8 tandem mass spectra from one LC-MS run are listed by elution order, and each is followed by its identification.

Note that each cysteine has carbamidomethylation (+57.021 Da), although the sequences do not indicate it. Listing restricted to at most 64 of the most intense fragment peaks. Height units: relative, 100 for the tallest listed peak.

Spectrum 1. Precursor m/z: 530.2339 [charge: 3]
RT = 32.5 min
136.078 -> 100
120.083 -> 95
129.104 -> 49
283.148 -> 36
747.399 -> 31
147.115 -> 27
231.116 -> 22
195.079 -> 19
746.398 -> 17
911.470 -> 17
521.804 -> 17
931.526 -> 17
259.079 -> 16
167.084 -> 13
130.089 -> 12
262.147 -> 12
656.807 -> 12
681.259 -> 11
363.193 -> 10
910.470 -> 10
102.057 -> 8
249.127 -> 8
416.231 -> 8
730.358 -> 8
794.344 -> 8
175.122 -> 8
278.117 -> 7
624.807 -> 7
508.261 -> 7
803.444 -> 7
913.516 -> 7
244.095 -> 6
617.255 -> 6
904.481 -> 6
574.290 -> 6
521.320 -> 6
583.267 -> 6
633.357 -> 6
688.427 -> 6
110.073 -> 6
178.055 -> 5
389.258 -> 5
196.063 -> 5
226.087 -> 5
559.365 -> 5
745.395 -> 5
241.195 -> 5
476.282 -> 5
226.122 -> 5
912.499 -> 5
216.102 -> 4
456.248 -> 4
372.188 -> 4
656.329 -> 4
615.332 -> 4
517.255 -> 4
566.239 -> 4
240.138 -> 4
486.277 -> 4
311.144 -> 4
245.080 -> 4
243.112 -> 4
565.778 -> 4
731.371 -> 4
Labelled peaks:
175.122  y1
566.239  y4
681.259  y5
794.344  y6
583.267  y9++
656.807  y10++
617.255  y5-CH4SO
624.807  y10-CH4SO++
259.079  b2-H2O
102.057  a1
120.083  imm. F
Putative peptide: EM(+15.99)FNEKLDDEM(+15.99)R [90%]
Modified residues: oxidation on M2 and oxidation on M11 | Molecular formula: C64H101N17O26S2

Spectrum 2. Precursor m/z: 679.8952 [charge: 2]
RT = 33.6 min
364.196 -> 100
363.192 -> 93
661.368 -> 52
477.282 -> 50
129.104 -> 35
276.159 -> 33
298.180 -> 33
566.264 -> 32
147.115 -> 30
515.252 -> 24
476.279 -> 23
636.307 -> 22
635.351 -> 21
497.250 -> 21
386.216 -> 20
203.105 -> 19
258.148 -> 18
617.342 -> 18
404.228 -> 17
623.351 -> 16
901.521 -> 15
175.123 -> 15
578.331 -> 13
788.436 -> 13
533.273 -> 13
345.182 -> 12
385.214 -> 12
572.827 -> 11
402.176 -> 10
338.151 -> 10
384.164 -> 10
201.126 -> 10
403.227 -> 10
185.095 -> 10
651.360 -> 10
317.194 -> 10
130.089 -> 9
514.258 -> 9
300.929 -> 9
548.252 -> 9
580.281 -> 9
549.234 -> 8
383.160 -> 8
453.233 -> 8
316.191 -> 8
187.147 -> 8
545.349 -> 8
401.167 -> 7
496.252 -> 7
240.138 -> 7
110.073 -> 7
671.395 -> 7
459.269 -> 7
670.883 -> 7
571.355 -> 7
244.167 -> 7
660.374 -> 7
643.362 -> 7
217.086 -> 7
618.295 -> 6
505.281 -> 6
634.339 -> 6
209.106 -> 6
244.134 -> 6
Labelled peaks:
175.123  y1
545.349  y4
660.374  y5
788.436  y6
901.521  y7
572.827  y9++
623.351  y10++
571.355  b5
187.147  a2
670.883  parent-H2O++
Putative peptide: ITDKLQDELKR [90%]
Modified residues: none | Molecular formula: C58H103N17O20

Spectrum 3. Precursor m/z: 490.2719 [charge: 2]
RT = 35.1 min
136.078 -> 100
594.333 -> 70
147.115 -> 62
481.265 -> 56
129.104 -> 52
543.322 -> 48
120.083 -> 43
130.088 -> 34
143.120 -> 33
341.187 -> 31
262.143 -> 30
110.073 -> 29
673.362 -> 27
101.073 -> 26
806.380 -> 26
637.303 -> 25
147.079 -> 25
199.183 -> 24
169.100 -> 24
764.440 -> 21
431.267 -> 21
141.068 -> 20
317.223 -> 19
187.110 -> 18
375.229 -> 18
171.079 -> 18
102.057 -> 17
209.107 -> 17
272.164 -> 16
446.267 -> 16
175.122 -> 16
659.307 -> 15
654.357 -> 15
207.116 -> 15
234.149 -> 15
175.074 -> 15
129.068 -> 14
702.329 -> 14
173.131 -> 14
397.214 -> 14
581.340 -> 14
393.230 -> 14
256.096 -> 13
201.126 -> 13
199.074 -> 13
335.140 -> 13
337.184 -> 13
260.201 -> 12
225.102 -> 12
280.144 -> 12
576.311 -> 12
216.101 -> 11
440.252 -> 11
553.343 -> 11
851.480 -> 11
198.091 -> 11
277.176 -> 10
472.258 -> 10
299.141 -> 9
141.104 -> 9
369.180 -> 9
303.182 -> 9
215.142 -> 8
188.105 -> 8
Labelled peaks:
147.115  y1
260.201  y2
317.223  y3
431.267  y4
594.333  y5
764.440  y7
851.480  y8
216.101  b2
129.104  y1-H2O
130.088  y1-NH3
198.091  b2-H2O
199.074  b2-NH3
256.096  b3-NH3
369.180  b4-NH3
702.329  b7-H2O
101.073  a1
188.105  a2
481.265  parent-H2O++
335.140  int(YNG)
136.078  imm. Y
Putative peptide: QSGIYNGLK [99%]
Modified residues: none | Molecular formula: C43H70N12O14

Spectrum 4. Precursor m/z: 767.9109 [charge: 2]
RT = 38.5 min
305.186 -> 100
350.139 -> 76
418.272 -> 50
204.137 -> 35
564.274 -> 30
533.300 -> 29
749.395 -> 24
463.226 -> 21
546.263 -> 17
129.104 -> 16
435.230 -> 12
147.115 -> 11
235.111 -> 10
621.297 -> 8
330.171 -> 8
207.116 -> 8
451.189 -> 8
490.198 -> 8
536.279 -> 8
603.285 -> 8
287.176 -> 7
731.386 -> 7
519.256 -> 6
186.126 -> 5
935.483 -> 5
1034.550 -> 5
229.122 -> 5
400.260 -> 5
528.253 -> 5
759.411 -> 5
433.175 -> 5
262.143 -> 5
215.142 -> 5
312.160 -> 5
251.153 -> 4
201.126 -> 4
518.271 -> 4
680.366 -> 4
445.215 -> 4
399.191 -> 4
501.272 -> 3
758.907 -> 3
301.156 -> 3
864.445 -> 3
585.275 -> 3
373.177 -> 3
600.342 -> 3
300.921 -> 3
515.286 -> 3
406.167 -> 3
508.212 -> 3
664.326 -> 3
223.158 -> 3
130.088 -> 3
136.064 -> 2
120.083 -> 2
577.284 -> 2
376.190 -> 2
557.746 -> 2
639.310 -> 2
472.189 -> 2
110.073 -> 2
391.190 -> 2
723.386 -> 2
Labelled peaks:
147.115  y1
262.143  y2
391.190  y3
577.284  y5
664.326  y6
864.445  y8
935.483  y9
1034.550  y10
186.126  b2
301.156  b3
501.272  b5
600.342  b6
129.104  y1-H2O
130.088  y1-NH3
373.177  y3-H2O
758.907  parent-H2O++
759.411  parent-H2O++ iso1
Putative peptide: KGDTVVATVSSVEDK [90%]
Modified residues: none | Molecular formula: C64H111N17O26

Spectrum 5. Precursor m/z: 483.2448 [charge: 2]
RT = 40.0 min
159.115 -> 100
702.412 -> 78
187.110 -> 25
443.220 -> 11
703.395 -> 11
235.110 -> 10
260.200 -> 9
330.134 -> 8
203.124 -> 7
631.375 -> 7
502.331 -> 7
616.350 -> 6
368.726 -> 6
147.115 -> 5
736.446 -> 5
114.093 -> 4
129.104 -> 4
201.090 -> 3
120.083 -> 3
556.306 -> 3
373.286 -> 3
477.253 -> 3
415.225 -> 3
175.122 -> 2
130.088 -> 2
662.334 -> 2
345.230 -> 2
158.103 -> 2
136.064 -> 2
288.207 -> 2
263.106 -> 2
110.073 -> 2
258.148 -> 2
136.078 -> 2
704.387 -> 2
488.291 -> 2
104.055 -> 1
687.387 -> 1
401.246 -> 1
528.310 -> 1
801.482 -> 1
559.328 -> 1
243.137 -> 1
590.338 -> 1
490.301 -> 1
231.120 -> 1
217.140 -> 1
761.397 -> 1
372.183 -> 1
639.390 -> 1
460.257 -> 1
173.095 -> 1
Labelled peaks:
175.122  y1
288.207  y2
488.291  y4
559.328  y5
616.350  y6
263.106  b2
235.110  a2
120.083  imm. F
Putative peptide: DFSGAAELR [90%]
Modified residues: none | Molecular formula: C41H64N12O15

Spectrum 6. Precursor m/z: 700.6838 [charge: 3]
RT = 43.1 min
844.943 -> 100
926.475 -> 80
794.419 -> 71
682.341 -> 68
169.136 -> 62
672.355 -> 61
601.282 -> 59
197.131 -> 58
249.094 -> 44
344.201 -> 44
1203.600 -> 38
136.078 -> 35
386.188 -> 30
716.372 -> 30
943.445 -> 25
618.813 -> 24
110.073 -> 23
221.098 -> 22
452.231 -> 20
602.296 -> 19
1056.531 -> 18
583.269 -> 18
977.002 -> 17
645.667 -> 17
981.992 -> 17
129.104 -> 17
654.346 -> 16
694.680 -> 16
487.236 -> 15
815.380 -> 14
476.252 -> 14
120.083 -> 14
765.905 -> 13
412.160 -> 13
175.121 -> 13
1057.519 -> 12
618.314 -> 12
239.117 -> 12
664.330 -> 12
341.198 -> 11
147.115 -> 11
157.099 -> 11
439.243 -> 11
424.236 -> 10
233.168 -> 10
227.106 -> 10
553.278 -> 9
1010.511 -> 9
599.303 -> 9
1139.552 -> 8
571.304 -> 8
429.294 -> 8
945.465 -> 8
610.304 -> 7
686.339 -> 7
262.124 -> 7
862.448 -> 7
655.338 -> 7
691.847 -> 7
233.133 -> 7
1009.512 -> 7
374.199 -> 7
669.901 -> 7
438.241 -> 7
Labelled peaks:
175.121  y1
476.252  y4
374.199  y6++
716.372  y12++
765.905  y13++
794.419  y14++
844.943  y15++
926.475  y16++
977.002  y17++
249.094  b2
412.160  b3
221.098  a2
694.680  parent-H2O+++
136.078  imm. Y
Putative peptide: M(+15.99)TYTGVNQILTDRDEATR [90%]
Modified residues: oxidation on M1 | Molecular formula: C86H142N26O33S

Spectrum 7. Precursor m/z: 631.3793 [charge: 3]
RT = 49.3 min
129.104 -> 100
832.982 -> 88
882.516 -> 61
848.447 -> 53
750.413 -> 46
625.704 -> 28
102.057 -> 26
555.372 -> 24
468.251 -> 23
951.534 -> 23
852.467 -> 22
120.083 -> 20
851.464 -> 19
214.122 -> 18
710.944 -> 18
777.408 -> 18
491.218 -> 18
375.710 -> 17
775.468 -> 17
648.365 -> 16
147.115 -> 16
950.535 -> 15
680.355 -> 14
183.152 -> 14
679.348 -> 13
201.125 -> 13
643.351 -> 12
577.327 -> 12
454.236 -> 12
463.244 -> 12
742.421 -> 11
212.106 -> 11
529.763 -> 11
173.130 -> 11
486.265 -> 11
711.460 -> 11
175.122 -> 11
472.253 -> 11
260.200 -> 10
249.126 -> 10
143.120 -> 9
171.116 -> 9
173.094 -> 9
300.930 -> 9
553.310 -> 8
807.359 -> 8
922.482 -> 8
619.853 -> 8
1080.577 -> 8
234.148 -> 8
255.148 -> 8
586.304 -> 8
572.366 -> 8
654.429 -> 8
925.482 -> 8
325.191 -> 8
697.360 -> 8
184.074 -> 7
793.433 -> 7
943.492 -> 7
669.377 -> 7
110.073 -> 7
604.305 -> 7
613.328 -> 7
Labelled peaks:
175.122  y1
555.372  y5
710.944  y13++
775.468  y14++
832.982  y15++
882.516  y16++
472.253  b4
619.853  b11++
669.377  b12++
255.148  y2-NH3
325.191  b3-H2O
454.236  b4-H2O
625.704  parent-NH3+++
102.057  imm. E
Putative peptide: KVDEIRPLASEVGILPR [90%]
Modified residues: none | Molecular formula: C84H146N24O25
Further peaks fit a co-eluting peptide: ANKTDLVNSVAEATELSK (3+, m/z 630.68): y1 147.115, y2 234.148, y5 577.327, b6 643.351, y6 648.365, b7 742.421, y7 777.408, y8 848.447, b9 943.492

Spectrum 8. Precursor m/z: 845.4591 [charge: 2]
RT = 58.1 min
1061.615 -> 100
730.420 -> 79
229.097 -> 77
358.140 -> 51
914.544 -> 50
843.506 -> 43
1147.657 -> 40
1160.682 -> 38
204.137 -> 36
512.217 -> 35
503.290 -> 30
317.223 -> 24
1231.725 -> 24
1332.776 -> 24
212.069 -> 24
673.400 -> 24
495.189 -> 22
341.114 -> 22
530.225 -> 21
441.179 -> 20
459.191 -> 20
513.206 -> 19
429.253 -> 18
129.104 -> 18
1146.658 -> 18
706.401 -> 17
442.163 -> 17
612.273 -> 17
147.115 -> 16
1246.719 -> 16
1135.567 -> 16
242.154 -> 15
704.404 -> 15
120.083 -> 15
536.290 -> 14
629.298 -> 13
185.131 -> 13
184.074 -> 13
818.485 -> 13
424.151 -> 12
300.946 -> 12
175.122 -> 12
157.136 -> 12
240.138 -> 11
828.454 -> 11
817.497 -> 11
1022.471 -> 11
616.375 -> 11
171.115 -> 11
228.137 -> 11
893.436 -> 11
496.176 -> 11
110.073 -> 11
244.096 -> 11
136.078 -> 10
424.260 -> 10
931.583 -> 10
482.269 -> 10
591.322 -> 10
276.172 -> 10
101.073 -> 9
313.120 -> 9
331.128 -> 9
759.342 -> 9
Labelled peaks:
147.115  y1
204.137  y2
317.223  y3
503.290  y5
616.375  y6
673.400  y7
730.420  y8
843.506  y9
914.544  y10
1061.615  y11
1160.682  y12
1231.725  y13
1332.776  y14
229.097  b2
358.140  b3
459.191  b4
530.225  b5
629.298  b6
129.104  y1-H2O
212.069  b2-NH3
341.114  b3-NH3
441.179  b4-H2O
442.163  b4-NH3
512.217  b5-H2O
513.206  b5-NH3
612.273  b6-NH3
759.342  b7-NH3
157.136  int(AL-CO)
171.115  int(AV)
185.131  int(AL)
228.137  int(LGG)
242.154  int(ALG)
244.096  int(NE)
120.083  imm. F
Putative peptide: NNETAVFALGGLGEIGK [99%]
Modified residues: none | Molecular formula: C74H120N20O25

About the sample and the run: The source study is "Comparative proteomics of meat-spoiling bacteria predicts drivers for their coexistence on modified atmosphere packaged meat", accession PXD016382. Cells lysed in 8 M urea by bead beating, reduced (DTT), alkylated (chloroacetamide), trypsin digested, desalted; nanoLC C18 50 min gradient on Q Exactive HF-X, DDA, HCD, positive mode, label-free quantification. Protease for the digest: trypsin. Mass spectrometer: Q Exactive HF-X. Fragmentation method: HCD.